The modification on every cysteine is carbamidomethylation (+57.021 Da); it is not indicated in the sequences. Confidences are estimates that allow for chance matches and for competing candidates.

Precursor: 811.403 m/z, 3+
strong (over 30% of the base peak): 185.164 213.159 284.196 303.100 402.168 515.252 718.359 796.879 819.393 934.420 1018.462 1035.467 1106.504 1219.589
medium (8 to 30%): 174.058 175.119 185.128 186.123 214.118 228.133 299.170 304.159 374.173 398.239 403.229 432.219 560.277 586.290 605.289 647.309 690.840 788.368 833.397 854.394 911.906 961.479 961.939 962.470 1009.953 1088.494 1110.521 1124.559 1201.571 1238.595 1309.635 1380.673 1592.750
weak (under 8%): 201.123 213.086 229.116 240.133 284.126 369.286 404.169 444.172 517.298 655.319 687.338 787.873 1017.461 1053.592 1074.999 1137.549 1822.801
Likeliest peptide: VIAINVDDPDAANYKDISDVER
Probability: 99%
Not ruled out: none found
Mods: none
Elemental formula: C104H166N28O39
Explained intensity: 50%
Protein match: Inorganic pyrophosphatase (Ppa1, Q9D819)
Residues: 156-177
Peak annotations: {"175.12": "y1", "185.13": "int. IA", "185.16": "a2", "186.12": "int. NV-28", "201.12": "int. IS", "213.09": "int. DP", "213.16": "b2", "214.12": "int. NV", "228.13": "int. IN", "229.12": "int. DI", "284.20": "b3", "299.17": "int. AIN", "304.16": "y2", "398.24": "int. AINV", "403.23": "y3", "444.17": "int. NVDD", "605.29": "y5", "655.32": "y11^2+", "690.84": "y12^2+", "787.87": "y14-18^2+", "788.37": "y14-17^2+", "796.88": "y14^2+", "833.40": "y7", "854.39": "y15^2+", "911.91": "y16^2+", "1009.95": "y18-17^2+", "1018.46": "y18^2+", "1075.00": "y19^2+", "1110.52": "y20^2+", "1124.56": "y9", "1238.60": "y10", "1309.64": "y11", "1380.67": "y12", "1592.75": "y14", "1822.80": "y16"}

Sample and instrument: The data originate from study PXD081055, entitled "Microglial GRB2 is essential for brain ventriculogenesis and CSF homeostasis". Taxon: Mus musculus. Experimental condition: material: whole brain; genotype: microglia-specific Grb2 knockout (Cx3cr1-Cre Grb2 fl/fl); health: hydrocephalus. Cleaved with trypsin. Fragment spectra were generated by HCD and measured on Q Exactive Plus.